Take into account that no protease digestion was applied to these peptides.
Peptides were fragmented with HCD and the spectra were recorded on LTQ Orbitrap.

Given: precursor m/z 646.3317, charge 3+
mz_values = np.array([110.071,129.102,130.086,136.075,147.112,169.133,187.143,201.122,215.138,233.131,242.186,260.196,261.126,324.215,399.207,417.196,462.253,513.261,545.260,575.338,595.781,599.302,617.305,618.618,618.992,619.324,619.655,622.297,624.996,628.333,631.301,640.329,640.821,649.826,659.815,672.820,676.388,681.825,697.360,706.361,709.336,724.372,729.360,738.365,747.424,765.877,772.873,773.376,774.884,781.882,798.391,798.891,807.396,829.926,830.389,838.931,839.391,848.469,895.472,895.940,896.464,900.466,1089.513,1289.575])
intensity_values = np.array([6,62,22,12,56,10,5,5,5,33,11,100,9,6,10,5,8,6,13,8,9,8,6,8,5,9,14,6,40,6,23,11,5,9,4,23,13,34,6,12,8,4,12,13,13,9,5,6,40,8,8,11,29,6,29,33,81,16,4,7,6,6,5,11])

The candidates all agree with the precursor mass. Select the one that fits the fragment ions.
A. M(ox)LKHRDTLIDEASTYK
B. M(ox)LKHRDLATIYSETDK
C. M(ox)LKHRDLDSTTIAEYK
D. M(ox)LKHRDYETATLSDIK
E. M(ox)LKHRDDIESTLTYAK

The answer is D.

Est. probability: 0.99
Annotated peaks:
ion	m/z
y2	260.196
b14^2	839.391
y1-H2O	129.102
y1	147.112
y13^2	774.884
p-CH4SO^3	624.996
b11^2	681.825
a2	233.131
y14^2	838.931
b14-H2O^2	830.389
b10^2	631.301
b11-H2O^2	672.820
y1-NH3	130.086
y8	848.469
b12^2	738.365
y6	676.388
y7	747.424
b8^2	545.260
imm(Y)	136.075
b12-H2O^2	729.360
y12^2	706.361
p-H2O^3	640.329
y2-H2O	242.186
b6^2	399.207
y13-H2O^2	765.877
b2	261.126
b9^2	595.781
y5	575.338
b13^2	781.882
y4	462.253
b15^2	895.940
imm(H)	110.071
b10-H2O^2	622.297
b13-NH3^2	773.376
y14-H2O^2	829.926
int. TL	215.138
b8	1089.513
int. LS	201.122
int. TLSD	417.196
b13-H2O^2	772.873
int. TL-CO	187.143
y15^2	895.472